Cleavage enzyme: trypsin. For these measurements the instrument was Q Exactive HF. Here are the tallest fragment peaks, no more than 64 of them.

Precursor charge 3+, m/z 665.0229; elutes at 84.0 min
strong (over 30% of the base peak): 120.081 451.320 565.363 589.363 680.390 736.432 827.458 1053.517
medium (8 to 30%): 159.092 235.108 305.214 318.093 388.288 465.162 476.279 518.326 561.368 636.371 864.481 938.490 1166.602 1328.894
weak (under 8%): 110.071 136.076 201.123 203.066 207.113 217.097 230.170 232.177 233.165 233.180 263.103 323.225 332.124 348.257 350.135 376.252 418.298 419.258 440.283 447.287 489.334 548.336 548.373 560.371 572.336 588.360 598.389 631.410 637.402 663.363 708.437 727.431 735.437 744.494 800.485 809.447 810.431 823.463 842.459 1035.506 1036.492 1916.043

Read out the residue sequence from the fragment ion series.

Converting the precursor at m/z 665.0229 (3+) to neutral mass gives 1992.047 Da.

y ions read from the C-terminal end; the starting point is water plus a proton (19.018):
y1 451.320: +432.302 = K(+304.21)
y2 565.363: +114.043 = N
y3 680.390: +115.027 = D
y4 827.458: +147.068 = F
Whole peptide (MH+) minus the last y ion: 1165.60 = a stretch of undetermined residues

The b ladder begins at 1.007 (a proton) and is read from the N-terminus:
b1 419.258: +418.251 = N with the terminal +304.21
b2 476.279: +57.021 = G
b3 589.363: +113.084 = L/I
b4 736.432: +147.069 = F
b5 823.463: +87.031 = S
b6 938.490: +115.027 = D
b7 1053.517: +115.027 = D
b8 1166.602: +113.085 = L/I

Spectrum assigned to [+304.2071]-NGIFSDDIFDNK[+304.2071] (calc. 1992.045 Da). The steps do not tell L from I, so the letters chosen there are not shown by the ladders.

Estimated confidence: very strong, 99%
Labelled peaks:
* 451.320 = y1
* 565.363 = y2
* 680.390 = y3
* 827.458 = y4
* 419.258 = b1
* 476.279 = b2
* 589.363 = b3
* 736.432 = b4
* 823.463 = b5
* 938.490 = b6
* 1053.517 = b7
* 1166.602 = b8
* 548.336 = y2-NH3
* 663.363 = y3-NH3
* 809.447 = y4-H2O
* 810.431 = y4-NH3
* 572.336 = b3-NH3
* 1035.506 = b7-H2O
* 1036.492 = b7-NH3
* 561.368 = a3
* 708.437 = a4
* 203.066 = SD internal
* 207.113 = FS-CO internal
* 217.097 = FS-H2O internal
* 235.108 = FS internal
* 263.103 = FD internal
* 318.093 = SDD internal
* 332.124 = FSD-H2O internal
* 350.135 = FSD internal
* 465.162 = FSDD internal
* 120.081 = imm. F
* 305.214 = cleaved tag